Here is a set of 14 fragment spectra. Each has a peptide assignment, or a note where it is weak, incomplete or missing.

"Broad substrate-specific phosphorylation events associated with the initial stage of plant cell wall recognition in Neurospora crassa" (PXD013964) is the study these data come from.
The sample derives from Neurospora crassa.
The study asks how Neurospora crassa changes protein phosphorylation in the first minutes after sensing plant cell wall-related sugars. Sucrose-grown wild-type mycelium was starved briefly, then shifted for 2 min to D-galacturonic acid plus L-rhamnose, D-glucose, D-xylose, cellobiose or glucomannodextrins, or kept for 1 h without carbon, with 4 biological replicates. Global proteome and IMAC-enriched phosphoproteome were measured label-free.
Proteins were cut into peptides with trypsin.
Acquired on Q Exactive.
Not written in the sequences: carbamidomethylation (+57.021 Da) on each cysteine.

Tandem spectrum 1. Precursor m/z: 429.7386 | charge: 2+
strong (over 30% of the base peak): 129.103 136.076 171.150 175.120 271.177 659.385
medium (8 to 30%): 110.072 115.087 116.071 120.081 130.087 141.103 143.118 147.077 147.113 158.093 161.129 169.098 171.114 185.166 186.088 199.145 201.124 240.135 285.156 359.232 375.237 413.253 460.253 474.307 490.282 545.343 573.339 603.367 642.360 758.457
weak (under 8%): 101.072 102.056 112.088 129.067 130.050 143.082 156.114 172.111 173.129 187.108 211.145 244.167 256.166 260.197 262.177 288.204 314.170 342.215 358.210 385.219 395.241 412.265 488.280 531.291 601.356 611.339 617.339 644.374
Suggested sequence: VDLADAVR, probability 0.98
Marked peaks: 112.088 [immonium R-17]; 158.093 [y1-17]; 175.120 [y1]; 187.108 [a2]; 460.253 [y4]; 531.291 [y5]; 644.374 [y6]

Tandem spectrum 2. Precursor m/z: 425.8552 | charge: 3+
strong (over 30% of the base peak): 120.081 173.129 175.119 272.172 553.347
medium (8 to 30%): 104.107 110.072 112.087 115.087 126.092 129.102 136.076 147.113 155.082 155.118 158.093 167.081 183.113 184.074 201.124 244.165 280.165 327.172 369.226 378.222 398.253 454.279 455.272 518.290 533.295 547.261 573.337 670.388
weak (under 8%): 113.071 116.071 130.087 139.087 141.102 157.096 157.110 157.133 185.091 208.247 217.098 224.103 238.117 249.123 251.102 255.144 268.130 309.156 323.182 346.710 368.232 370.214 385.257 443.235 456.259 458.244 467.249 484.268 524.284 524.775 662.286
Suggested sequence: KPSLS(+79.97)S(+79.97)FPPR, probability 0.60; or KPS(+79.97)LS(+79.97)SFPPR, probability 0.20; or KPS(+79.97)LSS(+79.97)FPPR, probability 0.20
Marked peaks for the leading candidate: 112.087 [immonium R-17]; 120.081 [immonium F]; 157.096 [b3^2+]; 157.110 [y1-18]; 158.093 [y1-17]; 175.119 [y1]; 255.144 [y2-17]; 272.172 [y2]; 369.226 [y3]; 662.286 [b6-98]

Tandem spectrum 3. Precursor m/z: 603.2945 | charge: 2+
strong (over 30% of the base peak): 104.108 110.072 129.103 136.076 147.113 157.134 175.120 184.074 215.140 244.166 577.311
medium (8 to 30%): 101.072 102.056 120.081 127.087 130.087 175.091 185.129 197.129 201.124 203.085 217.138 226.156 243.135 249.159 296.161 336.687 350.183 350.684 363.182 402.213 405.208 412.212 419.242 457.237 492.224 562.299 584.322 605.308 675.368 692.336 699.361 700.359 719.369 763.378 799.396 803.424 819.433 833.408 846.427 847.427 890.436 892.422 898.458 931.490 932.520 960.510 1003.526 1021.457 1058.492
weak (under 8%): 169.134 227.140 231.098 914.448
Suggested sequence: ALEEADGTPFR, probability 0.99
Marked peaks: 102.056 [immonium E]; 120.081 [immonium F]; 157.134 [a2]; 175.120 [y1]; 185.129 [b2]; 296.161 [b3-18]; 402.213 [y3-17]; 419.242 [y3]; 577.311 [y5]; 692.336 [y6]; 763.378 [y7]; 892.422 [y8]; 1021.457 [y9]

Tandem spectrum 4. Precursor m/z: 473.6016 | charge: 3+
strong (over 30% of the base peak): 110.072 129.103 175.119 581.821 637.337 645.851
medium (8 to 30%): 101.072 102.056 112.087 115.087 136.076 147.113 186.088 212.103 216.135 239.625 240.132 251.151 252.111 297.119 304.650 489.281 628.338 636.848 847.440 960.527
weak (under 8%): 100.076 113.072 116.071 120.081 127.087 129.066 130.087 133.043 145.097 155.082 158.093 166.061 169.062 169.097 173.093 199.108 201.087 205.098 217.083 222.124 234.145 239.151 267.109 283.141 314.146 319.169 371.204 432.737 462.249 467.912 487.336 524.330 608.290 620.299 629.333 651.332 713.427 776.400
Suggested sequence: KQGQIARPTYTR, probability 0.99
Marked peaks: 101.072 [immonium Q]; 112.087 [immonium R-17]; 120.081 [b2-18^2+]; 136.076 [immonium Y]; 158.093 [y1-17]; 175.119 [y1]; 186.088 [int QG]; 199.108 [int PT]; 239.151 [b2-18]; 240.132 [b2-17]; 314.146 [int QGQ]; 319.169 [y5^2+]; 432.737 [y7^2+]; 489.281 [y8^2+]; 581.821 [y10^2+]; 620.299 [y5-17]; 636.848 [y11-18^2+]; 637.337 [y5]; 645.851 [y11^2+]; 776.400 [y6-17]; 847.440 [y7-17]; 960.527 [y8-17]

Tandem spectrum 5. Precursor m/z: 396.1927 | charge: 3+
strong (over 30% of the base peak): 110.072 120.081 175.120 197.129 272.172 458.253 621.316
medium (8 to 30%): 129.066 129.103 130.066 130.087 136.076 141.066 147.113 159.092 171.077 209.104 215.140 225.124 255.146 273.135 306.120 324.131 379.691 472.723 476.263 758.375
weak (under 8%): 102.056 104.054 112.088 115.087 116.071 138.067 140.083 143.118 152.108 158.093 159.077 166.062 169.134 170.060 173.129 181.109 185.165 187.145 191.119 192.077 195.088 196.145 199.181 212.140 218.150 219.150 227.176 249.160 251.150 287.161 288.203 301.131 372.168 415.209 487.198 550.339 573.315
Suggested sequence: ELDAHYWPR, probability 0.99
Marked peaks: 102.056 [a1]; 110.072 [immonium H]; 112.088 [immonium R-17]; 136.076 [immonium Y]; 158.093 [y1-17]; 159.092 [immonium W]; 175.120 [y1]; 181.109 [int AH-28]; 209.104 [int AH]; 215.140 [a2]; 225.124 [b2-18]; 255.146 [y2-17]; 272.172 [y2]; 273.135 [int HY-28]; 301.131 [int HY]; 324.131 [int DAH]; 372.168 [int AHY]; 379.691 [y5^2+]; 415.209 [y6^2+]; 458.253 [y3]; 472.723 [y7^2+]; 487.198 [int DAHY]; 621.316 [y4]; 758.375 [y5]

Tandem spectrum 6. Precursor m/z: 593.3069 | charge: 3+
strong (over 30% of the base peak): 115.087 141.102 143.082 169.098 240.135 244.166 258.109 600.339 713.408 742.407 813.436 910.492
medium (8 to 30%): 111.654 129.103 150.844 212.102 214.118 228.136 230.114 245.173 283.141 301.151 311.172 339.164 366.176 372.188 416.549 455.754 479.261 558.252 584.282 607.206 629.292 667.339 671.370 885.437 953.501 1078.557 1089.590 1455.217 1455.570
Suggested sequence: AADASAAAAPAPAAAPTSAPK, probability 0.99
Marked peaks: 115.087 [a2]; 129.103 [y1-18]; 141.102 [int AP-28]; 143.082 [b2]; 169.098 [int AP]; 214.118 [int AAA]; 230.114 [a3]; 240.135 [int AAP]; 244.166 [y2]; 258.109 [b3]; 301.151 [int ASAA]; 311.172 [int AAAP]; 455.754 [y10^2+]; 479.261 [int PAPAAA]; 558.252 [b7]; 600.339 [y6]; 629.292 [b8]; 671.370 [y7]; 742.407 [y8]; 813.436 [y9]; 910.492 [y10]

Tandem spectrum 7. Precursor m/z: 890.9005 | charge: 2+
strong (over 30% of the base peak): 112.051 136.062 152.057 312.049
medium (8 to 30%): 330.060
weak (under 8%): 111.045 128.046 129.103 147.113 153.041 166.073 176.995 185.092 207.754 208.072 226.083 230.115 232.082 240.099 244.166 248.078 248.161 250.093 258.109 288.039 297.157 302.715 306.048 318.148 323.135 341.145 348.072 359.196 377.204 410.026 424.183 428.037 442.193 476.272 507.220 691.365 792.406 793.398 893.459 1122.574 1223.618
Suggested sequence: S(+79.97)STTTTTQTTSQVETK, probability 0.30; or SSTT(+79.97)TTTQTTSQVETK, probability 0.15; or SSTTT(+79.97)TTQTTSQVETK, probability 0.15; or SST(+79.97)TTTTQTTSQVETK, probability 0.10
Marked peaks for the leading candidate: 129.103 [y1-18]; 147.113 [y1]; 248.161 [y2]; 258.109 [b3-98]; 359.196 [y3-18]; 377.204 [y3]; 476.272 [y4]; 691.365 [y6]; 792.406 [y7]; 893.459 [y8]; 1122.574 [y10]; 1223.618 [y11]

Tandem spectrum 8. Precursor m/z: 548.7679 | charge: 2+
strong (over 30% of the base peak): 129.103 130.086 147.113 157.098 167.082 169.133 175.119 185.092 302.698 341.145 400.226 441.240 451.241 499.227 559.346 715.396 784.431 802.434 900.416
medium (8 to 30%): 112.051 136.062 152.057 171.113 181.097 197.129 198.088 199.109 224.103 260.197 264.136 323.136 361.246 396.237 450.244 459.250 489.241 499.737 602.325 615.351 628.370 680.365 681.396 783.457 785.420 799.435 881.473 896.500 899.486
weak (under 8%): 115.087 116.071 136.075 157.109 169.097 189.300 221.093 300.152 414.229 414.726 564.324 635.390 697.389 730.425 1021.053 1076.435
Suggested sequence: VPSSS(+79.97)PTTIK, probability 0.95
Marked peaks: 129.103 [y1-18]; 130.086 [y1-17]; 147.113 [y1]; 169.133 [a2]; 197.129 [b2]; 260.197 [y2]; 361.246 [y3]; 450.244 [y9-98^2+]; 559.346 [y5]; 628.370 [y6-98]; 715.396 [y7-98]; 802.434 [y8-98]; 899.486 [y9-98]; 900.416 [y8]

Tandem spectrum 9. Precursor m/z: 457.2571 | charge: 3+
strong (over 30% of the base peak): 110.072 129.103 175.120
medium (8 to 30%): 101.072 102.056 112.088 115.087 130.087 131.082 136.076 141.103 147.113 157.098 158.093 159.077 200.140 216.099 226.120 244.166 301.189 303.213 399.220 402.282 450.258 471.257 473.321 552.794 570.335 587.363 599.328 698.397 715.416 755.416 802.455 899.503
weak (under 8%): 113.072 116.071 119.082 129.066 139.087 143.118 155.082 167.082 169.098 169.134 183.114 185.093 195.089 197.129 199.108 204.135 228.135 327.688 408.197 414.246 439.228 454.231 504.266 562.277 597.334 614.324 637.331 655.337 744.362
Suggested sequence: KNIDPSQNAVKR, probability 0.99
Marked peaks: 101.072 [immonium Q]; 112.088 [immonium R-17]; 113.072 [b2-18^2+]; 158.093 [y1-17]; 175.120 [y1]; 226.120 [b2-17]; 303.213 [y2]; 402.282 [y3]; 450.258 [y8^2+]; 454.231 [b4-17]; 471.257 [b4]; 473.321 [y4]; 570.335 [y5-17]; 587.363 [y5]; 637.331 [b6-18]; 655.337 [b6]; 698.397 [y6-17]; 715.416 [y6]; 802.455 [y7]; 899.503 [y8]

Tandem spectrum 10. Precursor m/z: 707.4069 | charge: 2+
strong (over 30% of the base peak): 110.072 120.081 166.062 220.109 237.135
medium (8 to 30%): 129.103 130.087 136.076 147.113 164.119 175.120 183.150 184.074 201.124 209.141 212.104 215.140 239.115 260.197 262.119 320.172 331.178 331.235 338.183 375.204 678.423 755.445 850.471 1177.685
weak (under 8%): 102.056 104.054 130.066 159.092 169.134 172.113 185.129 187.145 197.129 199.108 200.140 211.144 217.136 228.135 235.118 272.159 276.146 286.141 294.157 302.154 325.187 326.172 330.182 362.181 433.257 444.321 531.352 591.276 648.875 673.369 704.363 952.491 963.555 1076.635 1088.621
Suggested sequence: VHTLLGDFSLALK, probability 0.99
Marked peaks: 110.072 [immonium H]; 120.081 [immonium F]; 129.103 [y1-18]; 130.087 [y1-17]; 147.113 [y1]; 185.129 [int LA]; 187.145 [int TL-28]; 197.129 [int TL-18]; 201.124 [int SL]; 209.141 [a2]; 215.140 [int TL]; 237.135 [b2]; 239.115 [int HT]; 260.197 [y2]; 272.159 [int SLA]; 286.141 [int LGD]; 320.172 [b3-18]; 331.235 [y3]; 338.183 [b3]; 433.257 [b4-18]; 444.321 [y4]; 531.352 [y5]; 648.875 [y12-18^2+]; 678.423 [y6]; 850.471 [y8]; 952.491 [b9-18]; 963.555 [y9]; 1076.635 [y10]; 1177.685 [y11]

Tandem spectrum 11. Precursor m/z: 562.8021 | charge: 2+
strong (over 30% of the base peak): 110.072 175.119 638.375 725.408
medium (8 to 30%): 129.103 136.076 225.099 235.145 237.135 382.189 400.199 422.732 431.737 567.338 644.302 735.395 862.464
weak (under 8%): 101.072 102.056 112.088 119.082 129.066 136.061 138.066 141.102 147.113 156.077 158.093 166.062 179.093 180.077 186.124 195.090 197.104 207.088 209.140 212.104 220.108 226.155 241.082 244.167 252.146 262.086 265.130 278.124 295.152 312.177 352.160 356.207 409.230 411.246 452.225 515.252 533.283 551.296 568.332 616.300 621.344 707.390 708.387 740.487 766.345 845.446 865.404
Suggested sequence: YVHSAGVVHR, probability 0.99
Marked peaks: 101.072 [int AG-28]; 110.072 [immonium H]; 112.088 [immonium R-17]; 129.066 [int AG]; 136.076 [immonium Y]; 158.093 [y1-17]; 175.119 [y1]; 197.104 [int HS-28]; 207.088 [int HS-18]; 209.140 [int VH-28]; 225.099 [int HS]; 235.145 [a2]; 237.135 [int VH]; 295.152 [y2-17]; 312.177 [y2]; 382.189 [b3-18]; 400.199 [b3]; 411.246 [y3]; 422.732 [y8-18^2+]; 431.737 [y8^2+]; 567.338 [y5]; 621.344 [y6-17]; 638.375 [y6]; 707.390 [y7-18]; 708.387 [y7-17]; 725.408 [y7]; 845.446 [y8-17]; 862.464 [y8]

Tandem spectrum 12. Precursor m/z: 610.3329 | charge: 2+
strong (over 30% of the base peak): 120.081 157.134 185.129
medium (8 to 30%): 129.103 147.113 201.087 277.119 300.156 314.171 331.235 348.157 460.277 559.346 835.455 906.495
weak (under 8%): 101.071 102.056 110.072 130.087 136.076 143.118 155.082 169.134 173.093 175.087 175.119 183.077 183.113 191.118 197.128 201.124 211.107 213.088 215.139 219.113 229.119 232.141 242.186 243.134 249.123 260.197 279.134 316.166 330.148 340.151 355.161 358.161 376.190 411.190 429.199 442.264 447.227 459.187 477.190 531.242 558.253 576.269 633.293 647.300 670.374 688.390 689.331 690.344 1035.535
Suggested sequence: AIEAFEVEAIK, probability 0.99
Marked peaks: 102.056 [immonium E]; 120.081 [immonium F]; 129.103 [y1-18]; 130.087 [y1-17]; 147.113 [y1]; 157.134 [a2]; 173.093 [int EA-28]; 183.077 [int EA-18]; 185.129 [b2]; 191.118 [int AF-28]; 201.087 [int EA]; 201.124 [int EV-28]; 211.107 [int EV-18]; 215.139 [int IE-28]; 219.113 [int AF]; 229.119 [int EV]; 242.186 [y2-18]; 243.134 [int IE]; 249.123 [int FE-28]; 260.197 [y2]; 277.119 [int FE]; 300.156 [int VEA]; 314.171 [b3]; 330.148 [int EAF-18]; 331.235 [y3]; 340.151 [int EVE-18]; 348.157 [int EAF]; 358.161 [int EVE]; 376.190 [int FEV]; 429.199 [int EVEA]; 442.264 [y4-18]; 447.227 [int AFEV]; 460.277 [y4]; 559.346 [y5]; 670.374 [y6-18]; 688.390 [y6]; 835.455 [y7]; 906.495 [y8]; 1035.535 [y9]

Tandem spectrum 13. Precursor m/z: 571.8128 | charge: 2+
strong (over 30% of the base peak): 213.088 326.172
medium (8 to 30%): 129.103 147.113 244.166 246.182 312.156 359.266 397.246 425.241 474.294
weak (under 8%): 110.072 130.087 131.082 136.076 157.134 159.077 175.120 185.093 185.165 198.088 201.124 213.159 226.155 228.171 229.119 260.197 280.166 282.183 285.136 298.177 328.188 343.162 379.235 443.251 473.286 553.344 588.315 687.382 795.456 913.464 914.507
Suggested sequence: VENLVDVAQR, probability 0.90
Marked peaks: 175.120 [y1]; 201.124 [a2]; 229.119 [b2]; 343.162 [b3]; 473.286 [y4]; 588.315 [y5]; 687.382 [y6]; 914.507 [y8]

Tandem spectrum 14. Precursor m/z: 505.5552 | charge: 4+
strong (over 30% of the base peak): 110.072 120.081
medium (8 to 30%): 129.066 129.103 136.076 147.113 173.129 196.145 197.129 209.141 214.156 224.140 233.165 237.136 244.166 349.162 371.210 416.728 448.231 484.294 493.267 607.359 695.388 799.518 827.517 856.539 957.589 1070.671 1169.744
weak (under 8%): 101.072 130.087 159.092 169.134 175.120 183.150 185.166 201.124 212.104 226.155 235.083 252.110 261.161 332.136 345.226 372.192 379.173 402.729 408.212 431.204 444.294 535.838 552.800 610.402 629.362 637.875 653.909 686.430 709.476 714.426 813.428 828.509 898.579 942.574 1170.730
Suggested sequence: QIFLPNHVITFVRPLPK, probability 0.99
Marked peaks: 101.072 [a1]; 110.072 [immonium H]; 120.081 [immonium F]; 129.103 [y1-18]; 130.087 [y1-17]; 147.113 [y1]; 209.141 [int HV-28]; 212.104 [int PN]; 214.156 [a2]; 224.140 [b2-18]; 226.155 [y2-18]; 233.165 [int IF-28]; 237.136 [int HV]; 244.166 [y2]; 252.110 [int NH]; 261.161 [int IF]; 349.162 [int PNH]; 371.210 [b3-18]; 372.192 [b3-17]; 416.728 [b7-18^2+]; 448.231 [int PNHV]; 484.294 [b4-18]; 535.838 [y9^2+]; 610.402 [y5]; 653.909 [y11^2+]; 695.388 [b6-18]; 709.476 [y6]; 856.539 [y7]; 957.589 [y8]; 1070.671 [y9]; 1169.744 [y10]